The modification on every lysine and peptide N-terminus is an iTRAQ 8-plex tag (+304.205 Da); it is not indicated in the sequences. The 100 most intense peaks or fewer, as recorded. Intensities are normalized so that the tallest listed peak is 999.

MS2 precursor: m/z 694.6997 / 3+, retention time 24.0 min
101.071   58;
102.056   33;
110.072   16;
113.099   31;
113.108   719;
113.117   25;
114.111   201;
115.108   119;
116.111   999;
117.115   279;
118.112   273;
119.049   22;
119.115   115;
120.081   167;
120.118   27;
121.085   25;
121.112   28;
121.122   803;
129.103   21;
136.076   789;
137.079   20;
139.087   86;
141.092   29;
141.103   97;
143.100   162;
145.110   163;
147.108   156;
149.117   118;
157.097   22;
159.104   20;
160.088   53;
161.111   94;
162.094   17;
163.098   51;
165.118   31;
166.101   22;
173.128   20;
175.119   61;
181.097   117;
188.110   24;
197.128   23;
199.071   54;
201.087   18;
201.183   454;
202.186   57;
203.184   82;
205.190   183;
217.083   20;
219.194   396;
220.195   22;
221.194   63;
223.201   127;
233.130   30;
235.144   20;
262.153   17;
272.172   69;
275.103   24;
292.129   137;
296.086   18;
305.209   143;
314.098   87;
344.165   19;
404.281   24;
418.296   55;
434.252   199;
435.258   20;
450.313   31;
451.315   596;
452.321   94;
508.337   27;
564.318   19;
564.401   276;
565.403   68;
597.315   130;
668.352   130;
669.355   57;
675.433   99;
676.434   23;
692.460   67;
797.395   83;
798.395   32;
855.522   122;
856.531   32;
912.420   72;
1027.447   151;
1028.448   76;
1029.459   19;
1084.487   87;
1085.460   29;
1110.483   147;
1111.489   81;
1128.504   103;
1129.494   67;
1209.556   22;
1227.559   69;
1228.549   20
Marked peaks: y_1 451.315, y_2 564.401, y_3 692.460, y_4 855.522, b_1 434.252, b_2 597.315, b_3 668.352, b_4 797.395, b_5 912.420, b_6 1027.447, b_7 1128.504, b_8 1227.559, y_3-NH3 675.433, b_7-H2O 1110.483, b_8-H2O 1209.556, DT-H2O internal 199.071, AE internal 201.087, DT internal 217.083, YQ internal 292.129, immonium Q 101.071, immonium E 102.056, immonium Y 136.076, tag ion 305.209, tag reporter 113.108, tag reporter 113.117, tag reporter 114.111, tag reporter 115.108, tag reporter 116.111, tag reporter 117.115, tag reporter 118.112, tag reporter 119.115, tag reporter 120.118, tag reporter 121.112, tag reporter 121.122, immonium Y+i 137.079, b_1+i 435.258, y_1+i 452.321, y_2+i 565.403, b_3+i 669.355, y_3-NH3+i 676.434, b_4+i 798.395, y_4+i 856.531, b_6+i 1028.448, b_6+2i 1029.459, b_7-H2O+i 1111.489
Call: EYAEDDTVYQLK (99%)
Chemical formula: C79[13C]14H144N20[15N]2O31; Theoretical neutral mass: 2081.0778 Da; Cleavages seen: 11 of 11; Neutral mass: 2081.077 Da; Residues whose order the peaks leave open: none

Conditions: Derived from Acanthochromis polyacanthus. Recorded for this sample: material: whole brain; time: juvenile, 5 weeks old; extract: protein, tryptic peptides, SCX fractionated; mixed channels: control and elevated CO2 (short-term, long-term, inter-generational) for sensitive and tolerant parental phenotypes. Peptides were generated by digestion with trypsin. Run on Q Exactive HF.